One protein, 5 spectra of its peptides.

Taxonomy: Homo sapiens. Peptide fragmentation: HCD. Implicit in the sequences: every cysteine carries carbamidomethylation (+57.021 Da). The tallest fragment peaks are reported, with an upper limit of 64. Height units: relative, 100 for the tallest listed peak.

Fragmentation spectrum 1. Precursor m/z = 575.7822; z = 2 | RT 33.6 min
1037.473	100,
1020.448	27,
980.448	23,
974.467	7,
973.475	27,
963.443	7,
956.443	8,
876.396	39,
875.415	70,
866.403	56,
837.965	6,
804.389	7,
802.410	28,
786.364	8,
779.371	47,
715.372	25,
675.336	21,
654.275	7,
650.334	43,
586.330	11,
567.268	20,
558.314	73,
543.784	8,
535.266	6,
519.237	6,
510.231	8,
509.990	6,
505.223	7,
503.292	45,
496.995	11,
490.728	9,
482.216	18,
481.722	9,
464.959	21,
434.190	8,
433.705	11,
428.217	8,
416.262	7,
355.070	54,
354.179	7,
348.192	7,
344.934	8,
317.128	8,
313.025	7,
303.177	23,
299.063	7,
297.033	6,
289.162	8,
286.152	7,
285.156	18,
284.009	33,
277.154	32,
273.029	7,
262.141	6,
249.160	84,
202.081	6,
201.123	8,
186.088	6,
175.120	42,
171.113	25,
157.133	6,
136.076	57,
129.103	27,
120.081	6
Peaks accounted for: 171.113: b2; 175.120: y1; 201.123: int. SL; 202.081: int. NS; 285.156: b3; 286.152: y2-NH3; 303.177: y2; 354.179: b4-H2O; 416.262: y3; 433.705: y7^2+; 481.722: y8-H2O^2+; 482.216: y8-NH3^2+; 490.728: y8^2+; 503.292: y4; 510.231: y9-H2O^2+; 519.237: y9^2+; 543.784: p-CH4SO^2+; 567.268: p-NH3^2+; 586.330: y5-CH4SO; 650.334: y5; 715.372: y6-CH4SO; 779.371: y6; 802.410: y7-CH4SO; 866.403: y7; 973.475: y9-CH4SO; 980.448: y8; 1020.448: y9-NH3; 1037.473: y9
Potential peptides:
  IGNSEM(+15.99)SLQR	almost certain, 99%

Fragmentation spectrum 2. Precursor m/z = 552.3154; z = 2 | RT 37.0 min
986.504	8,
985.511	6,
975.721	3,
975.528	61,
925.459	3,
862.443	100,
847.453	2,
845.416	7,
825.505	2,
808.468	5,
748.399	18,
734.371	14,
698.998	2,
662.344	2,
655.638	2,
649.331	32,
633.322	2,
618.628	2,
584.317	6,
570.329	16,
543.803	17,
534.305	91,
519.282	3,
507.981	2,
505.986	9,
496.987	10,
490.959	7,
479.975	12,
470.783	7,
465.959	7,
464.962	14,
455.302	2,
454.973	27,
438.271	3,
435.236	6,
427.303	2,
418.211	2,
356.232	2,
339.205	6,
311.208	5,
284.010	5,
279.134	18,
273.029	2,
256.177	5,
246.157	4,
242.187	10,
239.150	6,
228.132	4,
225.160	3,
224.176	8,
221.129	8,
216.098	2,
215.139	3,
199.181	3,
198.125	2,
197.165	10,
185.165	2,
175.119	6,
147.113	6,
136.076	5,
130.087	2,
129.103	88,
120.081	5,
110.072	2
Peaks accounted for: 136.076: imm Y; 224.176: b2-H2O; 225.160: b2-NH3; 242.187: b2; 256.177: int. VR; 279.134: y2; 339.205: b3-NH3; 356.232: b3; 418.211: y3-NH3; 427.303: a4; 435.236: y3; 438.271: b4-NH3; 455.302: b4; 534.305: y4; 543.803: p-NH3^2+; 570.329: b5; 649.331: y5; 748.399: y6; 808.468: b7-NH3; 825.505: b7; 845.416: y7-NH3; 862.443: y7; 975.528: y8
Potential peptides:
  KLNVDVRPY	almost certain, 99%

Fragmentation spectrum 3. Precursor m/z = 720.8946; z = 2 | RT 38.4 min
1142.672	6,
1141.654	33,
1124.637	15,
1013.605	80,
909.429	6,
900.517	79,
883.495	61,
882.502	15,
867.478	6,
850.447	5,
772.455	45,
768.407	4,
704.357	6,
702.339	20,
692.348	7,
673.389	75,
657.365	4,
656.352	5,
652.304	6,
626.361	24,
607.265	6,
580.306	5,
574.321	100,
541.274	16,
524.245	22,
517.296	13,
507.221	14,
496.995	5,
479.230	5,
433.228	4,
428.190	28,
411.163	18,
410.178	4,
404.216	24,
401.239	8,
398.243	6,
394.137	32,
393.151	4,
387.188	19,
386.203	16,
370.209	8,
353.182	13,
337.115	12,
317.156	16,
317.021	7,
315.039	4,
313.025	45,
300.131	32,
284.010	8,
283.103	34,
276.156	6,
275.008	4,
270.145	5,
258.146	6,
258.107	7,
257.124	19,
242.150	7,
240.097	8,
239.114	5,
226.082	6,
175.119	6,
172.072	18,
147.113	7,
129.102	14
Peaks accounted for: 129.102: y1-H2O; 147.113: y1; 172.072: b2; 240.097: int. QE-H2O; 242.150: int. QI; 257.124: int. QQ; 258.107: int. QE; 258.146: y2-H2O; 276.156: y2; 283.103: b3-NH3; 300.131: b3; 370.209: int. QQI; 386.203: y3-H2O; 387.188: y3-NH3; 398.243: int. VGLQ; 404.216: y3; 410.178: b4-H2O; 411.163: b4-NH3; 428.190: b4; 517.296: y4; 524.245: b5-NH3; 541.274: b5; 574.321: y5; 626.361: y11-H2O^2+; 652.304: b6-NH3; 673.389: y6; 768.407: b7; 772.455: y7; 850.447: b8-NH3; 867.478: b8; 882.502: y8-H2O; 883.495: y8-NH3; 900.517: y8; 1013.605: y9; 1124.637: y10-NH3; 1141.654: y10
Potential peptides:
  GNQQIQVVGLQEK	almost certain, 99%

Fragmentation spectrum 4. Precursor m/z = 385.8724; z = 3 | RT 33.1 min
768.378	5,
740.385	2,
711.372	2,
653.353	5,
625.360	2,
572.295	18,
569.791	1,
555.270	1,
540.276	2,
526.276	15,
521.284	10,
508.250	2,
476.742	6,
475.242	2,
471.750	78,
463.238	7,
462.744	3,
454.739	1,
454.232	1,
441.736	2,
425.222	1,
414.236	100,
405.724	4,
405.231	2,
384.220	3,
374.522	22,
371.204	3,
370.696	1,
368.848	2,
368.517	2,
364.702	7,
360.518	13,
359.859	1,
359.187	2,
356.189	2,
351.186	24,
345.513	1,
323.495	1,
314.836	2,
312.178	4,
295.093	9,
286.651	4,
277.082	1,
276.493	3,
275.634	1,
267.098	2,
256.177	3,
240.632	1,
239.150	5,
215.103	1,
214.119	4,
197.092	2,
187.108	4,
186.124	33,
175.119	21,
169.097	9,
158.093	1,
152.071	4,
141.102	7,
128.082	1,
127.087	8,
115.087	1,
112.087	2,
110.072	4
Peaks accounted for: 110.072: imm H; 112.087: imm R-NH3; 158.093: y1-NH3; 175.119: y1; 186.124: a2; 187.108: int. VD-CO; 197.092: b2-NH3; 214.119: b2; 215.103: int. VD; 256.177: int. VR; 276.493: y6^3+; 286.651: y4^2+; 312.178: y2; 314.836: y7^3+; 356.189: y5-NH3^2+; 364.702: y5^2+; 371.204: int. DVR; 405.724: y6-NH3^2+; 414.236: y6^2+; 462.744: y7-H2O^2+; 463.238: y7-NH3^2+; 471.750: y7^2+; 475.242: y3; 521.284: y8^2+; 555.270: y4-NH3; 572.295: y4; 711.372: y5-NH3
Potential peptides:
  NVDVRPYHR	almost certain, 99%

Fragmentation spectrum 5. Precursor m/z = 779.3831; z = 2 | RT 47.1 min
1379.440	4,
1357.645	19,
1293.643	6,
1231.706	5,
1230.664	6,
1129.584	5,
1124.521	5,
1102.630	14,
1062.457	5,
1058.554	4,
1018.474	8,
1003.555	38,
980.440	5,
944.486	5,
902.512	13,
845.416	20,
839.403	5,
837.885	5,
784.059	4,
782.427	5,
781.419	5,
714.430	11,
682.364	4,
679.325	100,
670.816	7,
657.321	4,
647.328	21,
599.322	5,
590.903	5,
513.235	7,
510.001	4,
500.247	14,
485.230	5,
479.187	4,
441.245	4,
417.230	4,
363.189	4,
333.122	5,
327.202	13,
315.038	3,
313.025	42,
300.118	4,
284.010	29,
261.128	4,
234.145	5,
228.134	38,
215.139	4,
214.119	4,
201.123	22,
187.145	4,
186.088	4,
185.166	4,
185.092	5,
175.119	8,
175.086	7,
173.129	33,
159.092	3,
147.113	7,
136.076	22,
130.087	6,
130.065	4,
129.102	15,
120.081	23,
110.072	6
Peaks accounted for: 110.072: imm H; 129.102: y1-H2O; 130.087: y1-NH3; 147.113: y1; 173.129: a2; 201.123: b2; 234.145: y2; 300.118: int. PSD; 363.189: y3; 500.247: y4; 599.322: y5; 647.328: y12-CH4SO^2+; 670.816: y12-NH3^2+; 679.325: y12^2+; 781.419: y7-CH4SO; 845.416: y7; 944.486: y8; 1293.643: y12-CH4SO; 1357.645: y12
Potential peptides:
  TVPSDNVVM(+15.99)VHESK	almost certain, 99%

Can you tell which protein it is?
Kinesin-like protein KIF2B (KIF2B, Q8N4N8).

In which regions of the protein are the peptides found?
TVPSDNVVMVHESK (237-250), GNQQIQVVGLQEK (380-392), KLNVDVRPY (542-550), NVDVRPYHR (544-552), IGNSEMSLQR (569-578).

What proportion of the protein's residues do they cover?
A total of 48 of 673 residues (7%).